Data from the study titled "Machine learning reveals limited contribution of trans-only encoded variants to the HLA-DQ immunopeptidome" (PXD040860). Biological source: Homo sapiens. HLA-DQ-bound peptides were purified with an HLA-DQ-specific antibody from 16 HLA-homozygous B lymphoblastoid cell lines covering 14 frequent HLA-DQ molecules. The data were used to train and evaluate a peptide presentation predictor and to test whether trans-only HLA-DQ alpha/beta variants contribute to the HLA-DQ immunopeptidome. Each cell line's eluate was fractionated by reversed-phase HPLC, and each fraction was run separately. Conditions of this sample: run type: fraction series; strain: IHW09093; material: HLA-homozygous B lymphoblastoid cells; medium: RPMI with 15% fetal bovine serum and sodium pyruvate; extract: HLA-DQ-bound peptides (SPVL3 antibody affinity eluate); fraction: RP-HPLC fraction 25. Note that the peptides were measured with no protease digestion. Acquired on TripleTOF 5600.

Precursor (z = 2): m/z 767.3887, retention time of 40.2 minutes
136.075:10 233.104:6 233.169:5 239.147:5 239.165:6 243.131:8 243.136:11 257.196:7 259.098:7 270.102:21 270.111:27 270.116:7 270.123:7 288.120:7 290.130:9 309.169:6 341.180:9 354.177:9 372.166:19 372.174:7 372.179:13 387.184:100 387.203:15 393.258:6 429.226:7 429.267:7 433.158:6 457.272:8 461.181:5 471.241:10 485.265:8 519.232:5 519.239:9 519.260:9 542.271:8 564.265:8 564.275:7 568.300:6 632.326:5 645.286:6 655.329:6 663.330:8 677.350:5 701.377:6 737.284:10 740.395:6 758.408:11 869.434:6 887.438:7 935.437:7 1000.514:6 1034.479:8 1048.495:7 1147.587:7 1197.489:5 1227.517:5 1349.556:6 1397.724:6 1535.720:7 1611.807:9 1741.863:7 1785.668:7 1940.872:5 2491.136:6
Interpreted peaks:
290.13,y3 +GDV
387.18,y4 +P
243.14,b2 +IE
372.18,b3 +E
485.27,b4 +I
632.33,b5 +F
935.44,b8 +STD
1147.59,b10 +LV
270.11,internal PGD
Best candidate: IEEIFSTDLVPGDV
Probability correct: 0.99
Not ruled out: n/a
Modifications: none; Theoretical neutral mass: 1532.7610 Da; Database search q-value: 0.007; Protein match: Polyamine-transporting ATPase 13A3 (ATP13A3, Q9H7F0); Taxon: Homo sapiens; Residues whose order the peaks leave open: I1-E2, S6-D8, L9-V10, G12-V14